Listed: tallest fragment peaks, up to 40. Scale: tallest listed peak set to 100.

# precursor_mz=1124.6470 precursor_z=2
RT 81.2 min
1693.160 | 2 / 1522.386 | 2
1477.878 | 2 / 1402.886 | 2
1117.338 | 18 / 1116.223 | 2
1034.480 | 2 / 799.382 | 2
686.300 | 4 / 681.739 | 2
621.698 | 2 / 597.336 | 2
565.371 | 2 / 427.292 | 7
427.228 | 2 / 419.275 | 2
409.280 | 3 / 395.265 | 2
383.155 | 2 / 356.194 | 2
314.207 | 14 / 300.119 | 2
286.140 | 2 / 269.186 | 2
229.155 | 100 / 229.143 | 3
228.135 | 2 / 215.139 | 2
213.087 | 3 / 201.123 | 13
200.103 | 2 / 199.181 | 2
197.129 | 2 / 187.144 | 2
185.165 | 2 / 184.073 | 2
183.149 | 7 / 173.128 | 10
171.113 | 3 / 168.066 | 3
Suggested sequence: SLILVGLAQNLPDSTLGDLVPL 0.60
Peaks accounted for:
171.113	GL internal
173.128	a2
187.144	TL-CO internal
197.129	VP internal
200.103	AQ internal
201.123	b2
213.087	PD internal
215.139	TL internal
228.135	NL internal
229.155	y2
286.140	LGD internal
300.119	PDS internal
314.207	b3
356.194	QNL internal
409.280	b4-H2O
427.228	LAQN internal
427.292	b4
565.371	b6-H2O

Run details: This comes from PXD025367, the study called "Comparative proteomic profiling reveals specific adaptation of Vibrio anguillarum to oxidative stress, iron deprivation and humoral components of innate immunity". Sample details: organism: Vibrio anguillarum. Cleavage enzyme: trypsin. Fragmentation was carried out by HCD, with Q Exactive as the instrument.